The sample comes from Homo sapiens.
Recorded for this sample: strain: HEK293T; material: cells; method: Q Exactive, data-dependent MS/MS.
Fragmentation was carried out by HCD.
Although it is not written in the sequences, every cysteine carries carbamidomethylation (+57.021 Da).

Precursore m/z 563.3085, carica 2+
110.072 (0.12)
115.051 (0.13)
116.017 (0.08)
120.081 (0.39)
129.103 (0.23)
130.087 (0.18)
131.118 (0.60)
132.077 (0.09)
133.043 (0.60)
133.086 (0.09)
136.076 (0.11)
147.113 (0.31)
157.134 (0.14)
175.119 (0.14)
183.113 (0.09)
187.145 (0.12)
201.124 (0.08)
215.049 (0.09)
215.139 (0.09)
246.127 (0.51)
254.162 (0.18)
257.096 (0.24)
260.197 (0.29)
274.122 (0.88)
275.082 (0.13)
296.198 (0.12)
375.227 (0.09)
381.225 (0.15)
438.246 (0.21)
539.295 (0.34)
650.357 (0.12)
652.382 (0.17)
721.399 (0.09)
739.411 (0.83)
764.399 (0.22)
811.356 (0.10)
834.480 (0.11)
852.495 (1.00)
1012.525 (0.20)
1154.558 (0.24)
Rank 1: LCLSLTGPHK 99%
Modified residues: only the fixed ones
Chemical formula: C49H84N14O14S
Intensity explained: 64%
From protein: Protein RRP5 homolog (PDCD11, Q14690)
Observed mass: 1124.602 Da
Stretches of unproven order: P8-H9
Peak labels: y1 147.113, y3 381.225, y4 438.246, y5 539.295, y6 652.382, y7 739.411, y8 852.495, y9 1012.525, b2 274.122, y1-H2O 129.103, y1-NH3 130.087, y7-H2O 721.399, y8-H2O 834.480, a2 246.127, int LS-H2O 183.113, int LT-CO 187.145, int LS 201.124, int LT 215.139, imm H 110.072, imm C(cam) 133.043